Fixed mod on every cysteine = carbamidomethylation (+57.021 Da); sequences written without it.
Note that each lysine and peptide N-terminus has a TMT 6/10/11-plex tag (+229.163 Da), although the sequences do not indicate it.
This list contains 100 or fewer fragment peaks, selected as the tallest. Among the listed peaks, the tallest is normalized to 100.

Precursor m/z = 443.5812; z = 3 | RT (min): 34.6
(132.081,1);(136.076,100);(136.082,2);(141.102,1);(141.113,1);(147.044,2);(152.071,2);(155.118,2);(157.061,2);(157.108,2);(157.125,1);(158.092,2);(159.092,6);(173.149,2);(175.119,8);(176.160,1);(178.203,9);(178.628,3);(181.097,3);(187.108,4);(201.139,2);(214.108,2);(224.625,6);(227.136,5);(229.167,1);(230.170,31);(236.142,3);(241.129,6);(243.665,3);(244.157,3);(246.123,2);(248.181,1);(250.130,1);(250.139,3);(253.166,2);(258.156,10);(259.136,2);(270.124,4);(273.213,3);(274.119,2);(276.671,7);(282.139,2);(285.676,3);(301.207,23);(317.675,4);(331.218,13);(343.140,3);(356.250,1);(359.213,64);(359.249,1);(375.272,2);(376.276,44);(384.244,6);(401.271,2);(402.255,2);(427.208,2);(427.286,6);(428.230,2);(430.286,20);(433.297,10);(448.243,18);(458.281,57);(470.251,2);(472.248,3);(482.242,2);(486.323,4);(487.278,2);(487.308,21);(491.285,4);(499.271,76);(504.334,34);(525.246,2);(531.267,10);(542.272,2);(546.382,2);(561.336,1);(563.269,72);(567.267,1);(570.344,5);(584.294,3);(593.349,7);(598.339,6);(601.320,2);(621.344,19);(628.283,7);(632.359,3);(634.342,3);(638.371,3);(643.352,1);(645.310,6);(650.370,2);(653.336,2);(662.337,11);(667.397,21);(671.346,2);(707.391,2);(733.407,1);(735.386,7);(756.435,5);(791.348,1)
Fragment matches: imm. Y at 136.076; b3-CH4SO at 499.271; b3 at 563.269; y1 at 376.276; y2 at 504.334; cleaved tag at 230.170; b1 at 301.207; y3 at 667.397; y2-NH3 at 487.308; b2 at 448.243; b4 at 662.337; b4-CH4SO at 598.339; b2-CH4SO at 384.244; y2-H2O at 486.323; y2-NH3++ at 244.157; a1 at 273.213; a4 at 634.342; y3-NH3 at 650.370; y1-NH3 at 359.249
Sequences that fit:
1. AM[Oxidation]DVYQK	99%
PTMs: oxidation on M2 | Formula: C53[13C]8H99N11[15N]2O17S | Precursor mass error: +0.5 ppm | Bond coverage: 6 of 6 | Protein match: Stress-induced-phosphoprotein 1 (Stip1, Q60864) | Protein positions: 447-453 | Taxon: Mus musculus | Measured neutral mass: 1327.722 Da | Stretches of unproven order: none

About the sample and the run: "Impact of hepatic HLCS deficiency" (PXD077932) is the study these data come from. In terms of species, the sample is from Mus musculus. Recorded for this sample: run type: fraction series; material: liver; genotype: Hlcs floxed; time: 24 h fasted; tmt mix: eGFP-injected control and iCre-injected Hlcs liver knockout; fraction: 13. Proteolysis: trypsin. Fragmentation by HCD; spectra measured on Orbitrap Fusion Lumos.